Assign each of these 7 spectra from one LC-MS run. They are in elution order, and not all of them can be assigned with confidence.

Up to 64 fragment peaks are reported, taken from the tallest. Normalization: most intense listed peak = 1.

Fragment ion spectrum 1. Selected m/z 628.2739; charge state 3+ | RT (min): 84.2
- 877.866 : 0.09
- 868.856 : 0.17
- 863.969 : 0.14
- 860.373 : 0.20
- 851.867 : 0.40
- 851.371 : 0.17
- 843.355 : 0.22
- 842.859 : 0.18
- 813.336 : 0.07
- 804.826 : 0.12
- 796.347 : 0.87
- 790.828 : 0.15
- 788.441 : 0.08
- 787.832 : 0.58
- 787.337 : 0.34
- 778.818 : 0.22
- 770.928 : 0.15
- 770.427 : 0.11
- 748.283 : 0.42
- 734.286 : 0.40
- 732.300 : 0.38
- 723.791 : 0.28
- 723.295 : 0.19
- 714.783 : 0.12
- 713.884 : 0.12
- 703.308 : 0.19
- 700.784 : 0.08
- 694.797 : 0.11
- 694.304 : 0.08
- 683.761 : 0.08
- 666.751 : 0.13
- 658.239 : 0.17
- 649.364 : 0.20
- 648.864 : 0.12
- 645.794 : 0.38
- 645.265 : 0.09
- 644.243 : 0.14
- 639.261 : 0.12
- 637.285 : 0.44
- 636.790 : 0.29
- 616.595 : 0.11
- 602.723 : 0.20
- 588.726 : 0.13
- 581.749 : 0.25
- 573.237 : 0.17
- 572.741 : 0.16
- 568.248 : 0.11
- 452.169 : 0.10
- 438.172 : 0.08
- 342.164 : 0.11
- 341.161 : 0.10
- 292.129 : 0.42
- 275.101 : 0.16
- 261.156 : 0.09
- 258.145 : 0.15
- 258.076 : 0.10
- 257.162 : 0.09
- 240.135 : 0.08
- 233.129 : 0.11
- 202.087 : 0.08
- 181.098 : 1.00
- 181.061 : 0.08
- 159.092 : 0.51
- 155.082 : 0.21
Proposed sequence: unassigned

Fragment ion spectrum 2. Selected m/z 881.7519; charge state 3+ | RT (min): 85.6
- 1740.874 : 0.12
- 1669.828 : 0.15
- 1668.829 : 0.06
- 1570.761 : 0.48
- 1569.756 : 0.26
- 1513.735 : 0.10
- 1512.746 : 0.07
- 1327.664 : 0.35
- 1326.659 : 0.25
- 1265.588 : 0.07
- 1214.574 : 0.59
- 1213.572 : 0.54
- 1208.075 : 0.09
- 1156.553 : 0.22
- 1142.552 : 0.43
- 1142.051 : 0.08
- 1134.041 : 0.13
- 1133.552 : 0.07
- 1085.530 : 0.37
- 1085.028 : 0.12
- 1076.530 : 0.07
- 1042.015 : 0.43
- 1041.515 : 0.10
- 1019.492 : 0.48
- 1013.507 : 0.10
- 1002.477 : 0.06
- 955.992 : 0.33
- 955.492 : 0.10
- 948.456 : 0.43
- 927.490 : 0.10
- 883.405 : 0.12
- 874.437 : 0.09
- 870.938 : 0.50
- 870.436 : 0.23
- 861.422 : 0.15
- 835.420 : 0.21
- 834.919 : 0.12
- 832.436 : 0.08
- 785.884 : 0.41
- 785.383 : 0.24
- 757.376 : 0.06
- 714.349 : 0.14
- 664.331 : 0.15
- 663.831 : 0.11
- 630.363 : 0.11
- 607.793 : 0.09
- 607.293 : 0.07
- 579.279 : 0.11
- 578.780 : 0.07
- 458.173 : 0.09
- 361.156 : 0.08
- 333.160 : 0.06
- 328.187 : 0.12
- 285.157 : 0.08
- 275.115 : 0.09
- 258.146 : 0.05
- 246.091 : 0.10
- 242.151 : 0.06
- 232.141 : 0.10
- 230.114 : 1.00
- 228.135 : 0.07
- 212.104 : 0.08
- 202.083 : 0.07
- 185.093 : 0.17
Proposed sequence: TGAMNSGDGIAVGWLGHASFKDQE[Dehydrated]GR (confidence 0.55); alternatively TGAMNSGDGIAVGWLGHASFKD[Dehydrated]QEGR (confidence 0.35)
Too few site-determining ions to place the modification firmly.
Fragment matches for the first candidate: y2 = 232.141, y6 = 714.349, y7 = 861.422, y8 = 948.456, y9 = 1019.492, y10 = 1156.553, y10(2+) = 578.780, y11 = 1213.572, y11(2+) = 607.293, y12 = 1326.659, y12(2+) = 663.831, y13 = 1512.746, y14 = 1569.756, y14(2+) = 785.383, y15 = 1668.829, y15(2+) = 834.919, y16(2+) = 870.436, y18(2+) = 955.492, y20(2+) = 1041.515, y21(2+) = 1085.028, y22(2+) = 1142.051, b3 = 230.114, b4 = 361.156, b3-18 = 212.104, b5-17 = 458.173, b19-17(2+) = 883.405, a4 = 333.160, int NS = 202.083, int AVG = 228.135, int GIA = 242.151, int MN = 246.091, y11(2+) M+1 = 607.793, y12(2+) M+1 = 664.331, y14(2+) M+1 = 785.884, y15(2+) M+1 = 835.420, y11 M+1 = 1214.574, y12 M+1 = 1327.664, y14 M+1 = 1570.761

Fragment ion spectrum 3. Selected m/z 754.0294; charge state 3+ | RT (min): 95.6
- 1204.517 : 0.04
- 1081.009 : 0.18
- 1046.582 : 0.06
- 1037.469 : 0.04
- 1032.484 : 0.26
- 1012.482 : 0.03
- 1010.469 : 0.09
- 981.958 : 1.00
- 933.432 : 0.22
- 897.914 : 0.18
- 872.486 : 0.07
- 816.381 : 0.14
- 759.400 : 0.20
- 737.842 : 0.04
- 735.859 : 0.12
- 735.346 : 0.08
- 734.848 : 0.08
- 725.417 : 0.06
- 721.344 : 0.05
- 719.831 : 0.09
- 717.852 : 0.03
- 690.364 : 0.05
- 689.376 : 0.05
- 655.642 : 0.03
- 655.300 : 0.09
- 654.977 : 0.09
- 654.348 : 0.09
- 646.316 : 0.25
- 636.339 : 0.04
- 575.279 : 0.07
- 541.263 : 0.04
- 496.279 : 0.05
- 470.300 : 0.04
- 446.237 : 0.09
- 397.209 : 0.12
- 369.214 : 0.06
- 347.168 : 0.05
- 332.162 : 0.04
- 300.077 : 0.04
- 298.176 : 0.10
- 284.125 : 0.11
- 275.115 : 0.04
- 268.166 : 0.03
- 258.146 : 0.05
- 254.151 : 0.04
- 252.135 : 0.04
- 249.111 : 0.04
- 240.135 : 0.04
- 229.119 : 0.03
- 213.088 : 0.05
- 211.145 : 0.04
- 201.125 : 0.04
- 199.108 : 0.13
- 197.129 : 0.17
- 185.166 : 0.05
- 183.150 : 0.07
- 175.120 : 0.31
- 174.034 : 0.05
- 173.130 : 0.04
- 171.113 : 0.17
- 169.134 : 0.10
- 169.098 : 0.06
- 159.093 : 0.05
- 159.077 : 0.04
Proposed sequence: unassigned

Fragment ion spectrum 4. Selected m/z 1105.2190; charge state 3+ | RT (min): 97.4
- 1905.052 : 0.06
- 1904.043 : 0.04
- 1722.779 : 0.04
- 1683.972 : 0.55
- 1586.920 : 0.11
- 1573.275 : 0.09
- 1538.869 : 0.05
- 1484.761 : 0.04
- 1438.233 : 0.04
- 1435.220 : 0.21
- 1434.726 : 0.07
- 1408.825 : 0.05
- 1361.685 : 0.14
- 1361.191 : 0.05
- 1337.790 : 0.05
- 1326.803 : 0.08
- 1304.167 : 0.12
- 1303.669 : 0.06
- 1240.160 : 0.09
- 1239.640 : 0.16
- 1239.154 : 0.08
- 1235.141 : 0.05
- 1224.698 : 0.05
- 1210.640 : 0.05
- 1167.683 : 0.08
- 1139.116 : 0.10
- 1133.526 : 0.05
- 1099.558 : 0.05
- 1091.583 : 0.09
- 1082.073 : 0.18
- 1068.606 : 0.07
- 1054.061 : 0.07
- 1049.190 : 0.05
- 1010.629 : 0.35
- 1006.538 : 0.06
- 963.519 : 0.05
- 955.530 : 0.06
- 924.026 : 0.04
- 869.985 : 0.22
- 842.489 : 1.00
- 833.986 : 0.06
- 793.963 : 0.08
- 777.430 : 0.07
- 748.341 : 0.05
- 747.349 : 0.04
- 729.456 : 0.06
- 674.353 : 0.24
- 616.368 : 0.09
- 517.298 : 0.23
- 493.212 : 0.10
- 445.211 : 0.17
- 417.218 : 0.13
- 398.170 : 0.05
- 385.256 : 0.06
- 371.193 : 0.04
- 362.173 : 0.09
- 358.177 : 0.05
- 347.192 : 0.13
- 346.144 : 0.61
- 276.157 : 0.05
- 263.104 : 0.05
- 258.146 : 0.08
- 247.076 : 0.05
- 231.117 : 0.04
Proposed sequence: VDMVFDEGGSIGSDGYPPYSTKPLALVGLAEK as its M+1 isotope (confidence 0.99)
PTMs: none
Intensity explained: 74%
Residues the ladder does not order: V1-M3, G9-I11, G12-D14, P18-Y19, S20-K22, P23-A25, G28-L29, E31-K32
Fragment matches: y2 = 276.157, y3 = 347.192, y5 = 517.298, y6 = 616.368, y7 = 729.456, y10 = 1010.629, y13 = 1326.803, y15 = 1586.920, y15(2+) = 793.963, y16 = 1683.972, y16(2+) = 842.489, y17(2+) = 924.026, y18 = 1904.043, y21(2+) = 1082.073, y24(2+) = 1210.640, y25(2+) = 1239.154, y26(2+) = 1303.669, y27(2+) = 1361.191, y28(2+) = 1434.726, b3 = 346.144, b4 = 445.211, y2-18 = 258.146, y16-17(2+) = 833.986, a4 = 417.218, int MV = 231.117, int DM = 247.076, int FD = 263.104, int YPP = 358.177, int VFD = 362.173, int GLAE = 371.193, int DMVF = 493.212, int PPYSTK = 674.353, y26(2+) M+1 = 1304.167, y27(2+) M+1 = 1361.685, y28(2+) M+1 = 1435.220, y18 M+1 = 1905.052

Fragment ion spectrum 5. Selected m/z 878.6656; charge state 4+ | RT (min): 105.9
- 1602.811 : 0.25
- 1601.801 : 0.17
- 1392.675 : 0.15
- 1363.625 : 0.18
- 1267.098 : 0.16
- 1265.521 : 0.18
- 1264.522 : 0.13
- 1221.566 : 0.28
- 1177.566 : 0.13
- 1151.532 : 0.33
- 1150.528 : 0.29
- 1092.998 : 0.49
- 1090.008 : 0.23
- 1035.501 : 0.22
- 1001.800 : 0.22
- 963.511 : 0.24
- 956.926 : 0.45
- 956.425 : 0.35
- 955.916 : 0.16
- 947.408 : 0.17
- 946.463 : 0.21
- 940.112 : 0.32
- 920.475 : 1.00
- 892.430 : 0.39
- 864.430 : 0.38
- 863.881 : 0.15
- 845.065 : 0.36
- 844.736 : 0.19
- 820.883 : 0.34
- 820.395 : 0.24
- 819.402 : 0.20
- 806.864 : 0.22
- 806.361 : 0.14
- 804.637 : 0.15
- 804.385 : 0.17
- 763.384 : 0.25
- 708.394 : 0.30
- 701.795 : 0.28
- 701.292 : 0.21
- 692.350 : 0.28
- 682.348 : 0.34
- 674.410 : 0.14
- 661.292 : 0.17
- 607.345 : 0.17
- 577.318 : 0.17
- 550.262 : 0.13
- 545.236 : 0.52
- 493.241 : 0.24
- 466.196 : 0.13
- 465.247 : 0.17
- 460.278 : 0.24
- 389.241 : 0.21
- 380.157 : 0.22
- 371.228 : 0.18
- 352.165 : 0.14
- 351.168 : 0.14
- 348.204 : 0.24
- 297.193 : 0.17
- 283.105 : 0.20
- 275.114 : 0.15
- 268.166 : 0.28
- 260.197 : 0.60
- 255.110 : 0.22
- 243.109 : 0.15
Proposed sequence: ANGGPLGEGLDPLHPGGAFDPLGLADDPDTFAELK and a potassium ion in place of a proton (+37.956 Da), position not fixed by the fragments (confidence 0.40)
Fragment matches: y2 = 260.197, y3 = 389.241, y4 = 460.278, y5 = 607.345, y6 = 708.394, y8 = 920.475, y9 = 1035.501, y10 = 1150.528, y11 = 1221.566, y15 = 1601.801, b3 = 243.109, y3-18 = 371.228, b4-17 = 283.105, b5-17 = 380.157, b6-17 = 493.241, b7-17 = 550.262, b20-17(2+) = 947.408, int GPL = 268.166, int PLH = 348.204, y10 M+1 = 1151.532, y15 M+1 = 1602.811

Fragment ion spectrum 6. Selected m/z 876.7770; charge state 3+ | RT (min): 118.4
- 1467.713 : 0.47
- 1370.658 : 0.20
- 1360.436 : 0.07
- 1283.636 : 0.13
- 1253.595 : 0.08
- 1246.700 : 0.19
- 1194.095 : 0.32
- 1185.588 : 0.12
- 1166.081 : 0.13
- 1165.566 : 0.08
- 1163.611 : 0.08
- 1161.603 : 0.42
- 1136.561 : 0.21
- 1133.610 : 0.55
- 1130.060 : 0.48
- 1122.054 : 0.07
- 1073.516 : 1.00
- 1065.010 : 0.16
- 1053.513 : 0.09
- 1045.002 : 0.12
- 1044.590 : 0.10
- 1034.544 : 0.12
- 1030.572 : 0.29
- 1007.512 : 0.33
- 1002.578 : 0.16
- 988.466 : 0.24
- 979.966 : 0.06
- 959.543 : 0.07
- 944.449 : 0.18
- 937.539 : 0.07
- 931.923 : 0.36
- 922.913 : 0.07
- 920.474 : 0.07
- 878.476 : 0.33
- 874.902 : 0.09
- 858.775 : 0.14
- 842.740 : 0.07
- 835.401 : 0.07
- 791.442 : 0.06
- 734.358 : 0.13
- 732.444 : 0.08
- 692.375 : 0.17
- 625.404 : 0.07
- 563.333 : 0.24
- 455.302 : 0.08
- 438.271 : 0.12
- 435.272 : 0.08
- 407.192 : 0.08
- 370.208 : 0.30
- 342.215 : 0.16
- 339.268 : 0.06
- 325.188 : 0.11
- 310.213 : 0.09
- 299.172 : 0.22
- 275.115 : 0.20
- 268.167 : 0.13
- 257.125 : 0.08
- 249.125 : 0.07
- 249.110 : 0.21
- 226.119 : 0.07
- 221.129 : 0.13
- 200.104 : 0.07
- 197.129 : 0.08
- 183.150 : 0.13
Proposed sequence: unassigned

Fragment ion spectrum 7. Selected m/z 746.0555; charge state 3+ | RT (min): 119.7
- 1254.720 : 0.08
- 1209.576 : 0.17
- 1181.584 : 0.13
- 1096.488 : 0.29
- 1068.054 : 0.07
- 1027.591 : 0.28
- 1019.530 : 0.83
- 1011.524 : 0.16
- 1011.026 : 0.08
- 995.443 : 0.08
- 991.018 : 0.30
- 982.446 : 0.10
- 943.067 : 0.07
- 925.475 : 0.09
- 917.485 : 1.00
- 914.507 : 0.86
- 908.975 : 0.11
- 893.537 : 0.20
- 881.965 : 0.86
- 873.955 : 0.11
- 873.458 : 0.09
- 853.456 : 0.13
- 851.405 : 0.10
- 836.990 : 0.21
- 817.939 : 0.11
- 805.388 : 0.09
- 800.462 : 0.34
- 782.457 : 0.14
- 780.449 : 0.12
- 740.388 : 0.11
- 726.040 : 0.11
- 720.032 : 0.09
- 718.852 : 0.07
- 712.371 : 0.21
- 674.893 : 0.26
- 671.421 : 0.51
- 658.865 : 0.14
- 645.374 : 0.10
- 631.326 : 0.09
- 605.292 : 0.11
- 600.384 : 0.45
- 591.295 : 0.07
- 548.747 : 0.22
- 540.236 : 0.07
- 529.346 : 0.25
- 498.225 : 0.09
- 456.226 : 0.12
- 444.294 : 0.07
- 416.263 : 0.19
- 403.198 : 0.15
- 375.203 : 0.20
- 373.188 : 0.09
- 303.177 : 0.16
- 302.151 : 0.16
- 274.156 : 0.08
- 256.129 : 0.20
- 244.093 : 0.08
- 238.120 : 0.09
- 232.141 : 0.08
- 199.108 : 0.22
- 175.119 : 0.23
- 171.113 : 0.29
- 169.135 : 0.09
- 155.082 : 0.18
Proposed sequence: no reliable match

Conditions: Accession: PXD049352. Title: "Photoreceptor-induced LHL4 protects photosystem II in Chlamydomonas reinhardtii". The biological source of the sample is Chlamydomonas reinhardtii. The study examines how the LHC-like protein LHL4, induced by UV-B and blue light photoreceptor signalling in Chlamydomonas reinhardtii, protects photosystem II under light stress. Crosslinking mass spectrometry was applied to LHL4-containing blue native gel bands from thylakoids to map its interaction with monomeric photosystem II core complexes. Digestion enzyme: trypsin. Spectra were acquired on Orbitrap Exploris 480.